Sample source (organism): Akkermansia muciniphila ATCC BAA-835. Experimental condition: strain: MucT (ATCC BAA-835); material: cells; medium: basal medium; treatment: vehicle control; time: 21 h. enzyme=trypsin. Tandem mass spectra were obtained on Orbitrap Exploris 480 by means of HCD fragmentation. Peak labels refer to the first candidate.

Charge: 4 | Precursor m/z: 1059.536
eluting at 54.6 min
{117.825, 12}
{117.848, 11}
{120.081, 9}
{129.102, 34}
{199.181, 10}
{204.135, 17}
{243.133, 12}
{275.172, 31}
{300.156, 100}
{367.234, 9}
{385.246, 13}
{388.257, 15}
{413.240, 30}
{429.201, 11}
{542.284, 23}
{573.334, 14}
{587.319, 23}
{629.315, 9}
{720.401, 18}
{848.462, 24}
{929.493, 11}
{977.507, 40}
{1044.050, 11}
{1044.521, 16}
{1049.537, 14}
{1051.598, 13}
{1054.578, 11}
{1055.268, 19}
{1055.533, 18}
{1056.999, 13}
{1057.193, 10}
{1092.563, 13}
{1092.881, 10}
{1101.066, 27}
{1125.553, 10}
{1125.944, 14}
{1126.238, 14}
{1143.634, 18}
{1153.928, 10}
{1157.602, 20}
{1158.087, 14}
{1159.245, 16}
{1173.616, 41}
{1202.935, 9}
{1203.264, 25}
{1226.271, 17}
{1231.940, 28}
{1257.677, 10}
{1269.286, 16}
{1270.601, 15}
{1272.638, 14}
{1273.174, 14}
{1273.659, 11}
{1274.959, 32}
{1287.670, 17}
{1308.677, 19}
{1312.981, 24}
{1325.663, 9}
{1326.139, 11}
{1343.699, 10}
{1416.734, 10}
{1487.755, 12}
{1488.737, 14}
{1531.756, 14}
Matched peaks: 204.135: y2+, 275.172: y3+, 388.257: y4+, 573.334: y6+, 720.401: y7+, 848.462: y8+, 977.507: y9+, 1173.616: y11+, 587.319: y11++, 1287.670: y12+, 1416.734: y13+, 1487.755: y14+, 1044.050: y19++, 1101.066: y20++, 1157.602: y21++, 1272.638: y23++, 1343.699: y25++, 1049.537: y29+++, 1092.563: y30+++, 1159.245: y32+++, 1202.935: y33+++, 1231.940: y34+++, 1274.959: y35+++, 300.156: b3+, 413.240: b4+, 542.284: b5+, 629.315: b6+, 1125.553: b21++, 1531.756: b28++, 129.102: y1-H2O+, 385.246: a4+, 1055.268: precursor-NH3++++, 243.133: internal LE, 120.081: imm F, 1203.264: y33+++ isotope
Best hit: ADLLESMTVESMNKAATELNTELQKAENPVEQFNAIAGK - 0.90
Elemental formula: C180H296N48O65S2
Calculated mass: 4234.0774 Da
Intensity explained: 66%
Cleavages seen: 24 of 38
Protein match: Uncharacterized protein (Amuc_1599, B2ULN2)
Taxon: Akkermansia muciniphila
Residues whose order the peaks leave open: A1-L3, T8-V9, S11-K14, T17-E18, E22-K25, P29-V30, N34-A35, G38-K39